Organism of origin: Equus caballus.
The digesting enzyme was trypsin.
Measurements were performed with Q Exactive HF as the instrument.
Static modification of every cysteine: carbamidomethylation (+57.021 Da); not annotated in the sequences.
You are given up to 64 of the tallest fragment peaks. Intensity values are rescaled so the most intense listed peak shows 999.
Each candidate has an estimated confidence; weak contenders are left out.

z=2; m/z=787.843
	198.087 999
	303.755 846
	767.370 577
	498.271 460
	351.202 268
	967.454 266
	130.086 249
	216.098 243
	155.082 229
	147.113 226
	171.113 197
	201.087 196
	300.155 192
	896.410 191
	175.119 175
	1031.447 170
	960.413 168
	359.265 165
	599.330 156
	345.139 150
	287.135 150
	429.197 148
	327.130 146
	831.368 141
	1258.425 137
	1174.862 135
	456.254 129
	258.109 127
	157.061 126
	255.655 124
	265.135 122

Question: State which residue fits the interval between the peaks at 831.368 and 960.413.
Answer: Here the gap is 129.045, a match for glutamate (E) with its residue mass of 129.043.

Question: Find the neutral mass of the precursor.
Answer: Taking the proton mass 1.00728 off the m/z and then multiplying by 2 gives 1573.671 Da.

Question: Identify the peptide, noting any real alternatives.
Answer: {"ASGAEQAEGM[Oxidation]EFGFK": "confident, 99%"}

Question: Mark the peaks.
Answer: y1-NH3 (130.086); y1 (147.113); b3-H2O (198.087); internal-AE (201.087); b3 (216.098); internal-EQ (258.109); b4 (287.135); internal-SGAE (345.139); y3 (351.202); y4 (498.271); y7-CH4SO (767.370); y7 (831.368); y8-CH4SO (896.410); y8 (960.413); y9-CH4SO (967.454); y9 (1031.447)